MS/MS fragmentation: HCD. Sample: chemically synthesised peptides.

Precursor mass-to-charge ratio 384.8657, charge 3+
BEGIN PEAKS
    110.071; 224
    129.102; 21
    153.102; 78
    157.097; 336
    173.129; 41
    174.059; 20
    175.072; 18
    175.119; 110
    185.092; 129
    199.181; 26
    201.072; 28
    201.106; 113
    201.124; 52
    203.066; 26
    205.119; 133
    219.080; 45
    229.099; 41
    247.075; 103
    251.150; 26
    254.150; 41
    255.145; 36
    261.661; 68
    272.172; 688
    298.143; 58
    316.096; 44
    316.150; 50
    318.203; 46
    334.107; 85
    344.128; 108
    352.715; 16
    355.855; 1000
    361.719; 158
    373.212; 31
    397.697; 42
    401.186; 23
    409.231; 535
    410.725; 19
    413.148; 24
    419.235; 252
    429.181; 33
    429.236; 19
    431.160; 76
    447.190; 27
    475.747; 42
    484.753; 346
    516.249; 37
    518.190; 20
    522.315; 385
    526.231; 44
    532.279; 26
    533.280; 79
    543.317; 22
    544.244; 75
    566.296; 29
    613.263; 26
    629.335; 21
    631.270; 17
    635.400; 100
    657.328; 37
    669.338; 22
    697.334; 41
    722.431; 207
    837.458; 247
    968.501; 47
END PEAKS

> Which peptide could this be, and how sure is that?
SPMDSLLHPR
Chance of being right: 99%

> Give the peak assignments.
355.855 is y9+++, 272.172 is y2+, 409.231 is y3+, 522.315 is y4+, 484.753 is y8++, 157.097 is a2+, 419.235 is y7++, 837.458 is y7+, 110.071 is immonium H, 722.431 is y6+, 361.719 is y6++, 205.119 is y3++, 185.092 is b2+, 201.106 is PM-CO internal, 175.119 is y1+, 344.128 is PMD internal, 247.075 is MD internal, 635.400 is y5+, 334.107 is MDS internal, 533.280 is y9++, 431.160 is b4+, 544.244 is PMDSL internal, 261.661 is y4++, 201.124 is SL internal, 316.150 is DSL internal, 968.501 is y8+, 318.203 is y5++, 219.080 is MD-CO internal, 316.096 is MDS-H2O internal, 475.747 is y8-H2O++, 173.129 is SL-CO internal, 229.099 is PM internal, 657.328 is PMDSLL internal, 255.145 is y2-NH3+, 447.190 is MDSL internal, 613.263 is b6-H2O+, 251.150 is LH internal, 203.066 is DS internal, 413.148 is b4-H2O+, 518.190 is b5+, 429.236 is DSLL internal, 175.072 is DS-CO internal, 631.270 is b6+, 352.715 is y6-H2O++